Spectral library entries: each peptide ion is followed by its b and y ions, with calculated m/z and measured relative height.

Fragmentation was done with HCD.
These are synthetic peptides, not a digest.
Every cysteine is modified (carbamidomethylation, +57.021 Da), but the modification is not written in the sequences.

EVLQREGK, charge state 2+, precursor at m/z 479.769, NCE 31
- 147.113 62 = y1
- 204.134 51 = y2
- 365.714 38 = y6++
- 489.278 39 = y4
- 617.337 100 = y5
- 730.421 37 = y6

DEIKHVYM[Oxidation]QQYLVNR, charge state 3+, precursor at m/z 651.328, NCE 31
- 175.119 12 = y1
- 245.077 38 = b2
- 289.162 18 = y2
- 312.161 3 = b5++
- 332.692 1 = y5++
- 358.161 5 = b3
- 361.695 2 = b6++
- 388.230 35 = y3
- 396.722 1 = y6++
- 443.227 8 = b7++
- 460.751 2 = y7++
- 501.314 56 = y4
- 516.745 10 = b8++
- 534.269 4 = y8++
- 580.774 11 = b9++
- 615.800 4 = y9++
- 623.315 9 = b5
- 644.803 13 = b10++
- 664.378 100 = y5
- 722.383 26 = b6
- 726.335 5 = b11++
- 733.864 7 = y11++
- 782.877 1 = b12++
- 792.436 40 = y6
- 797.912 9 = y12++
- 854.454 6 = y13++
- 885.446 17 = b7
- 920.495 27 = y7
- 1032.482 6 = b8
- 1067.530 5 = y8
- 1160.541 4 = b9
- 1230.594 4 = y9
- 1288.599 2 = b10
- 1329.662 1 = y10

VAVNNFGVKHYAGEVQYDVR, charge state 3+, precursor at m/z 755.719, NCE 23
- 171.113 30 = b2
- 175.119 3 = y1
- 270.181 10 = b3
- 274.187 100 = y2
- 384.224 2 = b4
- 389.214 2 = y3
- 498.267 4 = b5
- 533.793 5 = b10++
- 552.278 8 = y4
- 600.288 7 = y10++
- 615.325 25 = b11++
- 645.336 4 = b6
- 650.844 25 = b12++
- 668.818 9 = y11++
- 679.354 2 = b13++
- 680.336 15 = y5
- 732.865 12 = y12++
- 743.875 16 = b14++
- 779.405 16 = y6
- 782.399 2 = y13++
- 793.410 10 = b15++
- 810.910 28 = y14++
- 857.439 5 = b16++
- 884.444 21 = y15++
- 908.447 6 = y7
- 938.971 1 = b17++
- 941.466 17 = y16++
- 965.469 26 = y8
- 996.484 100 = b18++
- 998.487 56 = y17++
- 1036.506 28 = y9
- 1048.021 36 = y18++
- 1083.540 9 = y19++
- 1199.569 8 = y10
- 1336.628 2 = y11